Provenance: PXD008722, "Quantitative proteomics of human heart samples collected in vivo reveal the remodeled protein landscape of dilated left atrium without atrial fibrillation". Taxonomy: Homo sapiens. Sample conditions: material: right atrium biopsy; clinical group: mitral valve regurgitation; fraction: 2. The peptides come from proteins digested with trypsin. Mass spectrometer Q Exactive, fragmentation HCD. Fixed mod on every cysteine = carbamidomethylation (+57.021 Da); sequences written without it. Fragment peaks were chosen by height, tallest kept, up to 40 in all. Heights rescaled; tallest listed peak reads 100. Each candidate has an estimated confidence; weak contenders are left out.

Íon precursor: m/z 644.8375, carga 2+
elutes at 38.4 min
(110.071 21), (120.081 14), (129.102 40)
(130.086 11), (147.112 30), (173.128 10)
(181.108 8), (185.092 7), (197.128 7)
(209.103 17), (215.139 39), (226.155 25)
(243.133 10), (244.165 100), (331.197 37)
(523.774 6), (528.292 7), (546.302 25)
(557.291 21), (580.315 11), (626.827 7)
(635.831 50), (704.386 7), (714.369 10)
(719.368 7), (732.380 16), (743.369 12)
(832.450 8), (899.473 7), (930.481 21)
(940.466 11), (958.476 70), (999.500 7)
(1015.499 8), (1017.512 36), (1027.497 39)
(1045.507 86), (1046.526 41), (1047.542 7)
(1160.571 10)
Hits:
1. EIFRWPESPK, 99%
PTMs: none | Chemical formula: C61H89N15O16 | Mass error: -0.6 ppm | Bonds covered: 8 of 9 | Neutral mass: 1287.660 Da
Interpreted peaks: 120.081 is immonium F | 129.102 is y1-18 | 130.086 is y1-17 | 147.112 is y1 | 185.092 is internal SP | 215.139 is a2 | 226.155 is y2-18 | 243.133 is b2 | 244.165 is y2 | 331.197 is y3 | 523.774 is y8^2+ | 528.292 is b4-18 | 546.302 is b4 | 557.291 is y5 | 580.315 is y9^2+ | 635.831 is precursor-18^2+ | 704.386 is a5 | 714.369 is b5-18 | 732.380 is b5 | 743.369 is y6 | 899.473 is y7 | 930.481 is a7 | 940.466 is b7-18 | 958.476 is b7 | 1017.512 is a8 | 1027.497 is b8-18 | 1045.507 is b8